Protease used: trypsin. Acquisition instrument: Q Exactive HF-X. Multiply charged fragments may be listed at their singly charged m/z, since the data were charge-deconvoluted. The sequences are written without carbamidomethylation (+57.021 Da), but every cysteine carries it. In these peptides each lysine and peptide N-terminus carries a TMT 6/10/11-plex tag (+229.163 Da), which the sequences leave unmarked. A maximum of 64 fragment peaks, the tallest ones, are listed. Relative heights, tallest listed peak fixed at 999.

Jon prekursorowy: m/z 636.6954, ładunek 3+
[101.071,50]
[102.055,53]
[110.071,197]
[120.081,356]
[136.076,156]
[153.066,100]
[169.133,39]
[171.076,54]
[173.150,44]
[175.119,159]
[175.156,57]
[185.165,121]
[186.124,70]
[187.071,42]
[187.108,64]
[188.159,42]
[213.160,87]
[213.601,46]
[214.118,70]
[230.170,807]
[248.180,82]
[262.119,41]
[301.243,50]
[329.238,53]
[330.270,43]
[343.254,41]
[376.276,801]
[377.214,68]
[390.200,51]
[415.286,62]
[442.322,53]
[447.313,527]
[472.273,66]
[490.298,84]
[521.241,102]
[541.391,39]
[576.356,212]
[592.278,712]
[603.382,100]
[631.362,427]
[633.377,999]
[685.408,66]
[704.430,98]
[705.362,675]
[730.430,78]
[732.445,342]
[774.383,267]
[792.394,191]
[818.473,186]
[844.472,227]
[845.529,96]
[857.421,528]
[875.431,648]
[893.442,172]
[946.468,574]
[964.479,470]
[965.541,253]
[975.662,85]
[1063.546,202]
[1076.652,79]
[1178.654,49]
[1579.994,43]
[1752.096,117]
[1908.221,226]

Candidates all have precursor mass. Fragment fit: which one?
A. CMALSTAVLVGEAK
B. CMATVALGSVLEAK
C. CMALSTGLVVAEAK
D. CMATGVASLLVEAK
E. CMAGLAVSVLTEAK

Answer: A
The counts of b and y ions that match are 14 for A, 7 for B, 11 for C, 6 for D and 6 for E.

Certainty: confident, 99%
Fragment annotation:
633.377  y4
230.170  whole tag
376.276  y1
592.278  b3
705.362  b4
875.431  b6-H2O
946.468  b7-H2O
447.313  y2
964.479  b7
732.445  y5
774.383  b5-H2O
576.356  y3
1063.546  b8
792.394  b5
893.442  b6
185.165  int. VL-CO
521.241  b2
845.529  y6
213.160  int. VL
102.055  immonium E
390.200  b1
187.071  int. GE